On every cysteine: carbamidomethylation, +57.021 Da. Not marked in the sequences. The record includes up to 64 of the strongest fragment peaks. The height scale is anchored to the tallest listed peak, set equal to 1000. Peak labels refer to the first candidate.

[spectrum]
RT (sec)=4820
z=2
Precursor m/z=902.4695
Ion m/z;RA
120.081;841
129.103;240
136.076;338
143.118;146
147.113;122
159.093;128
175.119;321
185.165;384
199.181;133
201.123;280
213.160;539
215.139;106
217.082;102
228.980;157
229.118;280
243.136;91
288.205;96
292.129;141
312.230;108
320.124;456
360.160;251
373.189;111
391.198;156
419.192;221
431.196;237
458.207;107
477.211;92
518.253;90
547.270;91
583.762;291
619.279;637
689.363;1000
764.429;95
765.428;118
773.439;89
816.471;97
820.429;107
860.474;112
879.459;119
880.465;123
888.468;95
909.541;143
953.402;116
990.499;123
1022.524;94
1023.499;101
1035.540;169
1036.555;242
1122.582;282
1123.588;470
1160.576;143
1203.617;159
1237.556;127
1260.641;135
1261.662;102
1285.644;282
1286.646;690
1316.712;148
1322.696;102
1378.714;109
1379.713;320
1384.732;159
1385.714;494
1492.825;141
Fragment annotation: y1 147.113; y5 547.270; y7 773.439; y8 888.468; y11 1260.641; b2 229.118; b3 360.160; b4 431.196; y1-H2O 129.103; a2 201.123
Rank 1: DIMALMQLDLLDVADK, high
Monoisotopic mass: 1802.9158 Da | Matched intensity: 13% | Cleavages seen: 8 of 15 | Order not shown by the fragments: D1-I2, M6-L8, D12-D15

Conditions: Sample details: organism: Metallosphaera javensis and Candidatus Micrarchaeota ARM-1; material: whole cells; treatment: co-culture with symbiont ARM-1. Protein digestion was performed with trypsin. Fragmentation was carried out by HCD, with Orbitrap Exploris 480 as the instrument.